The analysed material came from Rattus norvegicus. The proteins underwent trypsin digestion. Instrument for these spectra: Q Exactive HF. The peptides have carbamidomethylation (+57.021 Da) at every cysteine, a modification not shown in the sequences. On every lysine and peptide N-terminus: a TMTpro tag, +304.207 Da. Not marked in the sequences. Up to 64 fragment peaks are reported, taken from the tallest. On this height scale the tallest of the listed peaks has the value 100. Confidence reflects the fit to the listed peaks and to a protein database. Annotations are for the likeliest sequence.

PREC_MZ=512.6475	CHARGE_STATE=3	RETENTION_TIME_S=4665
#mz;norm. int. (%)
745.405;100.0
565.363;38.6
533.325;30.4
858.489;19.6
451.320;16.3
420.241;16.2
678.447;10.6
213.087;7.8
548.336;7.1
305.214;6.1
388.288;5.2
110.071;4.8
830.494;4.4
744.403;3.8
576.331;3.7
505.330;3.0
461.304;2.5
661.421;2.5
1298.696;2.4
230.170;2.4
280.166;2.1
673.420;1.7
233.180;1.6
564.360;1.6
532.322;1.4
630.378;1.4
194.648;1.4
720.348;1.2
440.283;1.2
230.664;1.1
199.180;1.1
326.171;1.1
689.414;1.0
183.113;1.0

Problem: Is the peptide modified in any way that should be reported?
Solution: None to report.

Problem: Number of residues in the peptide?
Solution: The peptide is 8 residues long.

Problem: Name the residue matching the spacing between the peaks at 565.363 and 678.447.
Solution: The gap equals 113.084 and corresponds to leucine or isoleucine (L/I), which has a residue mass of 113.084.

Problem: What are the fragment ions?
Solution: y1 +K (451.32); y2 +N (565.36); y3 +L (678.45); b1 +D (420.24); b2 +L (533.33); b3 +P (630.38); b4 +D (745.41); b5 +I (858.49); y2-NH3 (548.34); y3-NH3 (661.42); a2 (505.33); a5 (830.49); int(PD) (213.09); int(LPD) (326.17); whole tag (305.21)

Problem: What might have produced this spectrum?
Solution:
- DLPDILNK (very strong, 99%)